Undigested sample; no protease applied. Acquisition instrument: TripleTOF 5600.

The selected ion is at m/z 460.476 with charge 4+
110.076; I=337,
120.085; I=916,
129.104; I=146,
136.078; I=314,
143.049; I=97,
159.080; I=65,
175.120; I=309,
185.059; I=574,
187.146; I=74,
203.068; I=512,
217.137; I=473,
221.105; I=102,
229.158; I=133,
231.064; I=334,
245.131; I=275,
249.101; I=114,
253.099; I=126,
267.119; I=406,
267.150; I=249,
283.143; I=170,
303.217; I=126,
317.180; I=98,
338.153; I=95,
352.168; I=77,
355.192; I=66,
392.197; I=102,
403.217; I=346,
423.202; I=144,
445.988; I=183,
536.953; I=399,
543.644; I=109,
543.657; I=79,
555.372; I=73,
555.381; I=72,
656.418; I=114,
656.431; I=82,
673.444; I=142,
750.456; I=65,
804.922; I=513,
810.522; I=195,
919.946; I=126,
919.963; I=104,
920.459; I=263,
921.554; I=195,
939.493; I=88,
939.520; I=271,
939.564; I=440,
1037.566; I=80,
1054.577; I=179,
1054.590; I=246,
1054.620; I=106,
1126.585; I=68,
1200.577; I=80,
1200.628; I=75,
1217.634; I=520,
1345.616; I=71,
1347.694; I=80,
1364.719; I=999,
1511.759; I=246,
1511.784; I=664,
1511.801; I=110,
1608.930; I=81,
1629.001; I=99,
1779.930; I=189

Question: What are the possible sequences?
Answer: DDPFFYDEHTLRKR, probability 99%

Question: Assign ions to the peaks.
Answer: 1364.719: y(10), 1511.784: y(11), 1217.634: y(9), 804.922: y(12) 2+, 203.068: a(2), 217.137: int. PF-CO, 939.564: y(7), 536.953: y(12) 3+, 231.064: b(2), 136.078: imm Y, 175.120: y(1), 245.131: int. PF, 920.459: precursor 2+ M+1, 810.522: y(6), 921.554: y(7)-H2O, 1054.577: y(8), 673.444: y(5), 919.946: precursor 2+, 303.217: y(2), 656.418: y(5)-NH3, 392.197: int. PFF, 1037.566: y(8)-NH3, 1347.694: y(10)-NH3, 1200.628: y(9)-NH3, 555.372: y(4)-NH3